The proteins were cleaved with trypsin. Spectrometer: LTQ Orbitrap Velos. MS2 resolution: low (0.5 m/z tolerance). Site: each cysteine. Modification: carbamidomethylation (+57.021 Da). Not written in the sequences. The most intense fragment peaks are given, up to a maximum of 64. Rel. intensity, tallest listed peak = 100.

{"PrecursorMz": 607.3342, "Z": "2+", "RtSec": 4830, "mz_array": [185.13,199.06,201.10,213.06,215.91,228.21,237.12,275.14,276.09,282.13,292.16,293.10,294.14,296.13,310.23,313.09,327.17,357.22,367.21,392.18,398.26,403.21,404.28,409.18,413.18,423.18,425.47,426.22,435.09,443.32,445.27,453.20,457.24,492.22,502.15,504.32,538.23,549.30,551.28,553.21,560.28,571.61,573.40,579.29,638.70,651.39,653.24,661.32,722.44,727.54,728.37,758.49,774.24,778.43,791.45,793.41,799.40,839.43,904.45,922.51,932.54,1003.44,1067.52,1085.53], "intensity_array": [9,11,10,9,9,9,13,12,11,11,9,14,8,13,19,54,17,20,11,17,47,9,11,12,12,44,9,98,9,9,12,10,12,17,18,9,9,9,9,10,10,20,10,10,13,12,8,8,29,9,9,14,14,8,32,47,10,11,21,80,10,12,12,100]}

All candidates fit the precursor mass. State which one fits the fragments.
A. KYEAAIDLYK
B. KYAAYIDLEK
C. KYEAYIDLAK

Answer: A
Matched b and y ions by option: 15 for A, 8 for B and 7 for C.

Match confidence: 99%
Peak annotations:
  275.14 b2-17
  292.16 b2
  293.10 y2-17
  310.23 y2
  403.21 b3-18
  423.18 y3
  492.22 b4
  538.23 y4
  651.39 y5
  722.44 y6
  791.45 b7
  793.41 y7
  904.45 b8
  922.51 y8
  1067.52 b9
  1085.53 y9